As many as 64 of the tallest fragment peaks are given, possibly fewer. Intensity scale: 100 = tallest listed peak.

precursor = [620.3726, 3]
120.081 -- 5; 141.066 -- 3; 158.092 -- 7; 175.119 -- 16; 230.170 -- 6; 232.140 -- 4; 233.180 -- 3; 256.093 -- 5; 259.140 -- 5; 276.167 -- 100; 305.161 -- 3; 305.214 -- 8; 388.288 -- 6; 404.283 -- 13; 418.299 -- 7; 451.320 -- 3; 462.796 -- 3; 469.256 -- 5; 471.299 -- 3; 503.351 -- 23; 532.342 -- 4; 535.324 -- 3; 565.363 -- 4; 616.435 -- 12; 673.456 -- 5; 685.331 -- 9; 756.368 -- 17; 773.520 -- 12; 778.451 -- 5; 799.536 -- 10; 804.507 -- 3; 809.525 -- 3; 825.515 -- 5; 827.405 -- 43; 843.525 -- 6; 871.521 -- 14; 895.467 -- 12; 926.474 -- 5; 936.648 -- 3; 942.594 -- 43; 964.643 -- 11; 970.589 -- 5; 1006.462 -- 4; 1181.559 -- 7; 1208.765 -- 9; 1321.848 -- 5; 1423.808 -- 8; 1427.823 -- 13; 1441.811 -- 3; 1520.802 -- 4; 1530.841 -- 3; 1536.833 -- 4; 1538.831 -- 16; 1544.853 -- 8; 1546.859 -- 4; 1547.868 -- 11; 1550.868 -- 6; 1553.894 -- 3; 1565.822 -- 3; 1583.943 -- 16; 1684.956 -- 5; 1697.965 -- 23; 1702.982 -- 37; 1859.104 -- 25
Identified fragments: 120.081 immonium F | 158.092 y1-NH3 | 175.119 y1 | 259.140 y2-NH3 | 276.167 y2 | 305.214 tag ion | 418.299 b1 | 532.342 b2 | 895.467 y7 | 936.648 a3 | 964.643 b3 | 1208.765 b5 | 1321.848 b6 | 1423.808 y9-H2O | 1441.811 y9 | 1583.943 b8 | 1859.104 parent
Interpretation: (tmtpro)-LNK(tmtpro)PFIFDTR
Confidence: 0.99
PTMs: a TMTpro tag on the N-terminus and a TMTpro tag on K3 | Calculated mass: 1858.0962 Da | Share of listed intensity explained: 36% | Cleavages seen: 7 of 9 | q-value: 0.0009 | Taxon: Python bivittatus

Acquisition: Biological source: Python bivittatus. Recorded for this sample: material: heart ventricle tissue; mixed: pooled feeding timepoints (TMT multiplex). The enzyme used for digestion was trypsin. Instrument of acquisition: Q Exactive HF-X. Processing: isotope clusters collapsed and converted to charge 1; other peaks left as measured.